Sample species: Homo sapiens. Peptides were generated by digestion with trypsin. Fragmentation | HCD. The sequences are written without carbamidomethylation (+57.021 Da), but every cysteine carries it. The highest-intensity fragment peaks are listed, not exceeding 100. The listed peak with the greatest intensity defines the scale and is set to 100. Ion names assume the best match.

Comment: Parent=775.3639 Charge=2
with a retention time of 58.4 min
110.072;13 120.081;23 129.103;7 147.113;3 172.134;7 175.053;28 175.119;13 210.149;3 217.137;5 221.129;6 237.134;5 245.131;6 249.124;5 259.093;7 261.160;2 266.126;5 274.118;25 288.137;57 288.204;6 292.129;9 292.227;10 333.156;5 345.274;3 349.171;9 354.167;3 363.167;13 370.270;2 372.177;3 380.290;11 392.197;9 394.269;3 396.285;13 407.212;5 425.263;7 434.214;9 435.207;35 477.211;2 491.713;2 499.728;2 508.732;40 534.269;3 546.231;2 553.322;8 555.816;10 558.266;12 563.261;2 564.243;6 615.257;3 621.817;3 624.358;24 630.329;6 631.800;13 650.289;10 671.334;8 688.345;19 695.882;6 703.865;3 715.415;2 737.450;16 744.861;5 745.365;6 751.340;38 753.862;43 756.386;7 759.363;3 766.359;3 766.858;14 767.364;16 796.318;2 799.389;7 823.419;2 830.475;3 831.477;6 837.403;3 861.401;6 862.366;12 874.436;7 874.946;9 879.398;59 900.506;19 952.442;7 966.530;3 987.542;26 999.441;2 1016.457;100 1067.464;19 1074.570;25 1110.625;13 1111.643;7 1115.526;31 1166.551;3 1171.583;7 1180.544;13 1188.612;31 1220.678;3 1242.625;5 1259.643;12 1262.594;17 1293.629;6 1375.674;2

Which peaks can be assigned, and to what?
y1	175.12
y3	434.21
y4	563.26
y5	650.29
y6	751.34
y7	879.40
y8	1016.46
y8^2	508.73
y9	1115.53
y9^2	558.27
y10	1262.59
y10^2	631.80
y11	1375.67
y11^2	688.35
b1	175.05
b2	288.14
b3	435.21
b4	534.27
b5	671.33
b6	799.39
y4-17	546.23
y7-17	862.37
y8-18^2	499.73
a3	407.21
parent-18^2	766.36
parent-17^2	766.86
int(VH)	237.13
int(LF)	261.16
int(HQ)	266.13
immonium H	110.07
immonium F	120.08
parent-17^2 iso1	767.36

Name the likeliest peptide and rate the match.
[Carbamyl]-MLFVHQTSECVR (prob. 99%)

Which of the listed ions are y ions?
y1, y3, y4, y5, y6, y7, y8, y9, y10 and y11.

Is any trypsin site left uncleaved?
Count: 0.